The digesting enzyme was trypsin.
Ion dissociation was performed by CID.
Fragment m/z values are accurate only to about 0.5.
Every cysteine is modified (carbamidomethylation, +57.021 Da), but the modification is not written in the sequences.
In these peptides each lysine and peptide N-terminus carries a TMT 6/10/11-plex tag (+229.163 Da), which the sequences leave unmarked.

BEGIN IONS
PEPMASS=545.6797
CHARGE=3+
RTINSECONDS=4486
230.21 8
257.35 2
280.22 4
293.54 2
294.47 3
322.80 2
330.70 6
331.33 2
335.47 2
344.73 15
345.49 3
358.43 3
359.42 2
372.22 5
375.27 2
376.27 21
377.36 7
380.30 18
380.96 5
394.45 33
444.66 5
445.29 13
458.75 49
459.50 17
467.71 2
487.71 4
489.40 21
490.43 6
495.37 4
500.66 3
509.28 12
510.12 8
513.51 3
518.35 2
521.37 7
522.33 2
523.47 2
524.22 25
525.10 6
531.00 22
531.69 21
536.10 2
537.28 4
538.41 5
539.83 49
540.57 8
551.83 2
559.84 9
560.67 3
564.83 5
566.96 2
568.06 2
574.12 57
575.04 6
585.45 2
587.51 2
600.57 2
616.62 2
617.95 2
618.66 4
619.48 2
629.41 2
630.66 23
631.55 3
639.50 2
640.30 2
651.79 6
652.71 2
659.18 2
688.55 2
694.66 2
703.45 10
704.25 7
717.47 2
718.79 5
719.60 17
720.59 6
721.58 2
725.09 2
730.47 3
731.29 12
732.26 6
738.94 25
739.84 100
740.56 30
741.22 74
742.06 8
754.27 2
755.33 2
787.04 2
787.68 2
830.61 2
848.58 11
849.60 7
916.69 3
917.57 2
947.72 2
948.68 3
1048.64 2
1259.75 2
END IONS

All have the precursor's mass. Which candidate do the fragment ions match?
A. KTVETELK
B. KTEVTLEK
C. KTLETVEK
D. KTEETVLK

Option: A; peptide: KTVETELK.

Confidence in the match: 99%
Identified fragments:
376.27 → y1
489.40 → y2
719.60 → y4
848.58 → y5
947.72 → y6
1048.64 → y7
344.73 → b2(2+)
394.45 → b3(2+)
916.69 → b4
458.75 → b4(2+)
509.28 → b5(2+)
574.12 → b6(2+)
630.66 → b7(2+)
539.83 → prec-H2O(3+)
377.36 → y1+i
490.43 → y2+i
720.59 → y4+i
849.60 → y5+i
917.57 → b4+i